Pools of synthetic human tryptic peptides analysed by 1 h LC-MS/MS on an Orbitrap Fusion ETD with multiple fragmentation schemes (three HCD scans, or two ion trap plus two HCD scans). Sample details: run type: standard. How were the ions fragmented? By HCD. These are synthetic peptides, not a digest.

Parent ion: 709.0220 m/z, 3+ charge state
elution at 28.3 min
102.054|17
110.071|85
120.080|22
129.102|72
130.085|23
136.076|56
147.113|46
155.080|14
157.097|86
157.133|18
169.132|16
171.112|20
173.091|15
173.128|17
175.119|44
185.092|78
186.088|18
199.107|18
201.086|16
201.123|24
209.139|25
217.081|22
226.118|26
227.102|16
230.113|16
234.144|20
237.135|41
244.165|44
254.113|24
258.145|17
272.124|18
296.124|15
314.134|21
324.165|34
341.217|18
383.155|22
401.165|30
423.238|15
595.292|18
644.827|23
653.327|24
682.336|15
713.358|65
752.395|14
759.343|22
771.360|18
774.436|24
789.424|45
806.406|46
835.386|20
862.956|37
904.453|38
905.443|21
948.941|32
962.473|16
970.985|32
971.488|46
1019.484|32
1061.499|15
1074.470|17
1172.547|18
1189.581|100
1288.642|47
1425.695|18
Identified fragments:
  147.113 y1 +K
  244.165 y2 +P
  789.424 y7
  904.453 y8 +D
  1019.484 y9 +D
  1189.581 y11 +GI
  595.292 y11^2
  1288.642 y12 +V
  644.827 y12^2
  1425.695 y13 +H
  713.358 y13^2
  806.406 y15^2 +SV
  862.956 y16^2 +I
  970.985 y18^2 +SE
  185.092 b2 +SP
  272.124 b3 +S
  401.165 b4 +E
  129.102 y1-H2O
  130.085 y1-NH3
  1172.547 y11-NH3
  962.473 y18-NH3^2
  254.113 b3-H2O
  383.155 b4-H2O
  682.336 b7-H2O
  157.097 a2
  171.112 int(GI)
  173.128 int(IS-CO)
  201.123 int(IS)
  209.139 int(VH-CO)
  217.081 int(SE)
  237.135 int(VH)
  296.124 int(PSE-H2O)
  314.134 int(PSE)
  324.165 int(SVH)
  423.238 int(SVHV)
  102.054 E immonium
  110.071 H immonium
  971.488 y18^2+i
Top candidate: SPSEISVHVGIDDTSRNSPK (confident)
Molecular formula: C88H145N27O34
Calculated mass: 2124.0447 Da
Cleavages seen: 12 of 19
Order not shown by the fragments: S1-P2, S6-V7, G10-I11, T14-S18